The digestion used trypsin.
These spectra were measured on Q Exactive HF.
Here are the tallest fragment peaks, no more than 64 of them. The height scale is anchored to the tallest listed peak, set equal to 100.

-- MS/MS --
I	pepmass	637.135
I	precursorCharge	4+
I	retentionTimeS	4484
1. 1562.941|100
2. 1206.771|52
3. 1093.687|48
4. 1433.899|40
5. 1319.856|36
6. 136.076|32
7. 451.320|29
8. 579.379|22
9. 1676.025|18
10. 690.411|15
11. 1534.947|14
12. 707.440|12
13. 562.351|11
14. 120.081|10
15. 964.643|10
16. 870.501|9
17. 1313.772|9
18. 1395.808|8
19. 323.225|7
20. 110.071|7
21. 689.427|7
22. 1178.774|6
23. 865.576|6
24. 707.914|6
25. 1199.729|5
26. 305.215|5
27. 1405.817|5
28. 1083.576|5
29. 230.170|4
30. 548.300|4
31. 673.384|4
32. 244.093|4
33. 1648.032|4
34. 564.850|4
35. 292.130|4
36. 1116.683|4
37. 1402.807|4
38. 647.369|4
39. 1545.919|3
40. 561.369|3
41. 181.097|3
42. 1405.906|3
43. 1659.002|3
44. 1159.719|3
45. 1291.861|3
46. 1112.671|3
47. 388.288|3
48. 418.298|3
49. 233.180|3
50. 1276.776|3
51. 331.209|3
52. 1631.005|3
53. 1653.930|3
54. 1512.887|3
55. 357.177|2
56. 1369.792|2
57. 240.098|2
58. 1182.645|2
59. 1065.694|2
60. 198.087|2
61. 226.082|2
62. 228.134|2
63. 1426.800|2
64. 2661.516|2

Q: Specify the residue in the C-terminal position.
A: That is lysine (K).

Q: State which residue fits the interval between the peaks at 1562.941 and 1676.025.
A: It works out to 113.084, which fits leucine or isoleucine (L/I) (residue mass 113.084).

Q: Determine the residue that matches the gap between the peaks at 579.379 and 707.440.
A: The spacing comes out at 128.061. That corresponds to glutamine (Q), residue mass 128.059.

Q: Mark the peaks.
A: 451.32 = y1; 579.38 = y2; 707.44 = y3; 870.50 = y4; 865.58 = b2; 964.64 = b3; 1093.69 = b4; 1206.77 = b5; 1319.86 = b6; 1433.90 = b7; 1562.94 = b8; 1676.03 = b9; 561.37 = y2-H2O; 562.35 = y2-NH3; 689.43 = y3-H2O; 690.41 = y3-NH3; 548.30 = y6-NH3(2+); 1545.92 = b8-NH3; 1659.00 = b9-NH3; 1065.69 = a4; 1178.77 = a5; 1291.86 = a6; 1405.91 = a7; 1534.95 = a8; 1648.03 = a9; 226.08 = int NE-H2O; 228.13 = int LN; 244.09 = int NE; 292.13 = int YQ; 357.18 = int LNE; 136.08 = Imm-Y; 305.22 = tag ion

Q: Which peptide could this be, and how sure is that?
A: [TMTpro]-QK[TMTpro]VEILNELYQQK[TMTpro] - very high, 99%